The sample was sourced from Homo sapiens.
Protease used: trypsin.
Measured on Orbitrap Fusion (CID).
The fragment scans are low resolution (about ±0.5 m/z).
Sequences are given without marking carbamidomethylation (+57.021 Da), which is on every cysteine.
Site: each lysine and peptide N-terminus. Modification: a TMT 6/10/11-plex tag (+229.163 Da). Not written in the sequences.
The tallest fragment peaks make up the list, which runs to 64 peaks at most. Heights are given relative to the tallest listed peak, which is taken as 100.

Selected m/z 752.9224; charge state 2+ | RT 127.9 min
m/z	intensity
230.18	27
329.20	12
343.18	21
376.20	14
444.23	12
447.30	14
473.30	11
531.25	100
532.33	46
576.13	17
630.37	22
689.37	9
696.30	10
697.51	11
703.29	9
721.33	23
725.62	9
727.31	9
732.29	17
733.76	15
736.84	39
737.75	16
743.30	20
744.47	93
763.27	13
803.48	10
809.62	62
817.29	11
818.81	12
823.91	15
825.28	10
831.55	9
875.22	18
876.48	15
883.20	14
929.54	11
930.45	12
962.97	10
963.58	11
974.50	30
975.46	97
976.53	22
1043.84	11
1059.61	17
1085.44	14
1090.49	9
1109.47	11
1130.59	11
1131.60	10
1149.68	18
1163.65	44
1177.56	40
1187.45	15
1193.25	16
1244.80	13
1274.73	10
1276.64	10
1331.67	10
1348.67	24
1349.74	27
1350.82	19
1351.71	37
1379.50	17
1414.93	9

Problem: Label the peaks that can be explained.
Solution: b3 at 531.25, b3 isotope at 532.33, y8 at 974.50, b4 at 630.37, b5 at 743.30, y7 at 875.22, y5 at 576.13, b1 at 329.20, y4-H2O at 444.23, b6 at 929.54, b8 at 1130.59

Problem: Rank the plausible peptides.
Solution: VSDVIWNSLSR
P(correct): 0.99

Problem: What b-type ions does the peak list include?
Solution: b1, b3, b4, b5, b6 and b8.

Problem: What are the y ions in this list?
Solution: y5, y7 and y8.

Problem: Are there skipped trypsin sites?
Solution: Missed sites: 0.